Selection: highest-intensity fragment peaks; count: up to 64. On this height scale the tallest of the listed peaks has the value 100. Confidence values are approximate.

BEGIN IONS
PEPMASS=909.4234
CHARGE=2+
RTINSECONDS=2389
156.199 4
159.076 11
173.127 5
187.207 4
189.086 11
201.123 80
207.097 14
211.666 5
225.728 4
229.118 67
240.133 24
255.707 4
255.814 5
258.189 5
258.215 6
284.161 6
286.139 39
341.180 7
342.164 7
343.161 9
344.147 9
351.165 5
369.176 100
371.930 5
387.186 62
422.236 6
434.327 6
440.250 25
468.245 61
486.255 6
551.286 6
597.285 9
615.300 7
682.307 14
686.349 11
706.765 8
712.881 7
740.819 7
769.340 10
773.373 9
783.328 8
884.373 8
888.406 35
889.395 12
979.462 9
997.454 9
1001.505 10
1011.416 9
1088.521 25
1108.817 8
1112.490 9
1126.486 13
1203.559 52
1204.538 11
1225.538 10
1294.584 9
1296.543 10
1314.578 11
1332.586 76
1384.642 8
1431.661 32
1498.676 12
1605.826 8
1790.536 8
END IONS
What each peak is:
207.097 → y2 +ST
686.349 → y7
773.373 → y8 +S
888.406 → y9 +D
1001.505 → y10 +I
1088.521 → y11 +S
1203.559 → y12 +D
1332.586 → y13 +E
1431.661 → y14 +V
229.118 → b2 +DL
286.139 → b3 +G
387.186 → b4 +T
486.255 → b5 +V
615.300 → b6 +E
1498.676 → b15
189.086 → y2-H2O
1314.578 → y13-H2O
369.176 → b4-H2O
468.245 → b5-H2O
597.285 → b6-H2O
740.819 → b15-H2O++
201.123 → a2
159.076 → internal GT
344.147 → internal VED
Call: DLGTVEDSIDSGHATIST
ID confidence: 0.99
Competing matches: n/a
Precursor neutral mass: 1816.832 Da

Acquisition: The sample originates from Homo sapiens. The spectra were recorded with HCD fragmentation.